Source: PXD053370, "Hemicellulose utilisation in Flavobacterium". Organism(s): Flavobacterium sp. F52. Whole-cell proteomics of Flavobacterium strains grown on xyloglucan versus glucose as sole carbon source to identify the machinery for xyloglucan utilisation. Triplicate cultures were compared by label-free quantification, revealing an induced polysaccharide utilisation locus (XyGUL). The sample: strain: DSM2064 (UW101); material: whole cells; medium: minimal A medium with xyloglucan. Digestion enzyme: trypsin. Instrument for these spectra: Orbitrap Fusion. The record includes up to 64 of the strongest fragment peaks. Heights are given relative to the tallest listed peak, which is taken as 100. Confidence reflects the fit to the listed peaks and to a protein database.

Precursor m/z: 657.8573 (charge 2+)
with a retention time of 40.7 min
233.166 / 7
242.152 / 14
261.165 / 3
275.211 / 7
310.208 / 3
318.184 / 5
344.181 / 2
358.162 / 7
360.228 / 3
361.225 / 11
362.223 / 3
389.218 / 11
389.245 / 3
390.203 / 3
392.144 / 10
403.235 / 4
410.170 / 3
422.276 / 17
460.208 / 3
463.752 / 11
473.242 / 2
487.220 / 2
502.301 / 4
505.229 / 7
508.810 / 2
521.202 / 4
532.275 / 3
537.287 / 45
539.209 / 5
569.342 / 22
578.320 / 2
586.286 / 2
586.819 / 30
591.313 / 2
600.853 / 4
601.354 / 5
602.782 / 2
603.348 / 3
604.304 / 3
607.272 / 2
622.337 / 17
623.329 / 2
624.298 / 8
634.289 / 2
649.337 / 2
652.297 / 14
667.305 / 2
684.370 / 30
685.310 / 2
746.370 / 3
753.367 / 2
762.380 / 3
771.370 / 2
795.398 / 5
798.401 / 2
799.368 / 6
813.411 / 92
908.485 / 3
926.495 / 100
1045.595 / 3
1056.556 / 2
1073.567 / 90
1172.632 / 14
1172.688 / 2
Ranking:
1. AAVFLEDFFKK (prob. 0.99)
Mods: none | Error: -1.5 ppm | Share of listed intensity explained: 82% | Bonds covered: 9 of 10 | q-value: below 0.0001 | Order taken from the database: none
Interpreted peaks: 242.152 [b3], 275.211 [y2], 358.162 [int(LED)], 360.228 [int(VFL)], 361.225 [a4], 389.218 [b4], 390.203 [int(FLE)], 392.144 [int(EDF)], 410.170 [int(DFF)], 422.276 [y3], 463.752 [y7++], 502.301 [b5], 505.229 [int(FLED)], 537.287 [y8++], 539.209 [int(EDFF)], 569.342 [y4], 586.819 [y9++], 622.337 [y10++], 684.370 [y5], 746.370 [b7], 795.398 [y6-H2O], 813.411 [y6], 908.485 [y7-H2O], 926.495 [y7], 1073.567 [y8], 1172.632 [y9]